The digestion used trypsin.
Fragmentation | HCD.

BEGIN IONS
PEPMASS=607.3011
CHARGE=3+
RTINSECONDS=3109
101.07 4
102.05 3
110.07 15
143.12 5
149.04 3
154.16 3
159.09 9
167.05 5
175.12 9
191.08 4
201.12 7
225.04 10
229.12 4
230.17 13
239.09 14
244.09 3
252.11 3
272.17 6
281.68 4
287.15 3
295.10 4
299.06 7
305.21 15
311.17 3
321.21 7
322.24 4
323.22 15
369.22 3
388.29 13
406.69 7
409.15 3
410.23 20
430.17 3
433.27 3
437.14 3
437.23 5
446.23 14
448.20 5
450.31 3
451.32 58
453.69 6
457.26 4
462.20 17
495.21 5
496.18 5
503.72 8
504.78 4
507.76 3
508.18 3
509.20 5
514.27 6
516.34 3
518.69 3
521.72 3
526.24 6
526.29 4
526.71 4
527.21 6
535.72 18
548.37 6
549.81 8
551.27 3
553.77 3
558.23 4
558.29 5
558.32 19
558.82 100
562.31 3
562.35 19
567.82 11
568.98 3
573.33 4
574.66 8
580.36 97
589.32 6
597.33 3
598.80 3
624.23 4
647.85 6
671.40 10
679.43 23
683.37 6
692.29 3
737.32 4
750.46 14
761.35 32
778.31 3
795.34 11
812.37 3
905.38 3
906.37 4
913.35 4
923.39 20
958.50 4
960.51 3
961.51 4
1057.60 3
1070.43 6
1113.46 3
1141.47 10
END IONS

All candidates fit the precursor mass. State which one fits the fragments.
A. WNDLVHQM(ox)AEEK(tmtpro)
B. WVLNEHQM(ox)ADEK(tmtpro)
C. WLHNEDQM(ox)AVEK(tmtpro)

Option C. Count the b and y ions that match: 2 for A, 2 for B and 12 for C.

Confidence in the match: secure
Marked peaks: {"y(1) +K(tmtpro)": 451.32, "y(2) +E": 580.36, "y(3) +V": 679.43, "y(4) +A": 750.46, "b(3) +WLH": 437.23, "b(4) +N": 551.27, "b(6) +ED": 795.34, "b(7) +Q": 923.39, "b(7)(2+)": 462.20, "b(8) +M(ox)": 1070.43, "b(8)(2+)": 535.72, "b(9) +A": 1141.47, "y(2)-H2O": 562.35, "y(2)-H2O(2+)": 281.68, "b(6)-NH3": 778.31, "b(7)-H2O": 905.38, "b(7)-NH3": 906.37, "b(7)-NH3(2+)": 453.69, "b(8)-H2O(2+)": 526.71, "b(8)-NH3(2+)": 527.21, "a(2)": 272.17, "a(9)": 1113.46, "internal HNED": 496.18, "immonium Q": 101.07, "immonium E": 102.05, "immonium H": 110.07, "immonium W": 159.09, "tag ion": 305.21}